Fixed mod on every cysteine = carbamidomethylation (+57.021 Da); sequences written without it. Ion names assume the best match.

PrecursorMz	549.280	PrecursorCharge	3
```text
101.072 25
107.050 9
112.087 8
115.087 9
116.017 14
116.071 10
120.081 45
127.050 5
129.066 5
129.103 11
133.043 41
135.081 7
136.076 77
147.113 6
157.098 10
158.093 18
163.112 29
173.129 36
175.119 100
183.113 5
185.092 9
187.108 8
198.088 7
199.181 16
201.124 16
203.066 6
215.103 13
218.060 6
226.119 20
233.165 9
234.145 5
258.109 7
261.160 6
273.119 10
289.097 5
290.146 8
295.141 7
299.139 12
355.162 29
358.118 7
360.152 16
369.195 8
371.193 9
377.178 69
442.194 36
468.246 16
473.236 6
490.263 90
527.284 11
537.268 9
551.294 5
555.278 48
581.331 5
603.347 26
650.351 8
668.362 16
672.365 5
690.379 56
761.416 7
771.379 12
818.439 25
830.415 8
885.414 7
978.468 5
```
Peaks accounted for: 175.119 [y1] | 290.146 [y2] | 377.178 [y3] | 490.263 [y4] | 603.347 [y5] | 690.379 [y6] | 761.416 [y7] | 818.439 [y8] | 978.468 [y9] | 185.092 [b2] | 442.194 [b4] | 555.278 [b5] | 668.362 [b6] | 885.414 [b8] | 158.093 [y1-NH3] | 273.119 [y2-NH3] | 360.152 [y3-NH3] | 473.236 [y4-NH3] | 672.365 [y6-H2O] | 771.379 [y14-NH3++] | 295.141 [b3-H2O] | 537.268 [b5-H2O] | 650.351 [b6-H2O] | 157.098 [a2] | 527.284 [a5] | 129.066 [GA internal] | 173.129 [SL-CO internal] | 183.113 [SL-H2O internal] | 201.124 [SL internal] | 203.066 [SD internal] | 218.060 [CG internal] | 226.119 [PQ internal] | 258.109 [QE internal] | 289.097 [CGA internal] | 355.162 [PQE internal] | 371.193 [QEL internal] | 468.246 [PQEL internal] | 581.331 [PQELL internal] | 101.072 [Imm-Q] | 112.087 [Imm-R-NH3] | 133.043 [Imm-C(cam)]
Match: SPQELLCGASLISDR (prob. 0.99)
Mods: only the fixed ones; Calculated mass: 1644.8141 Da; Explained intensity: 72%; Cleavages seen: 12 of 14; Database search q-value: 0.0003; Observed mass: 1644.818 Da

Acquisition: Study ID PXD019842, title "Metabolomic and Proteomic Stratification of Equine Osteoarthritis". The specimen is from Equus caballus. Sample details: material: synovial fluid; extract: native (no depletion). Protease used: trypsin. Spectra from Q Exactive.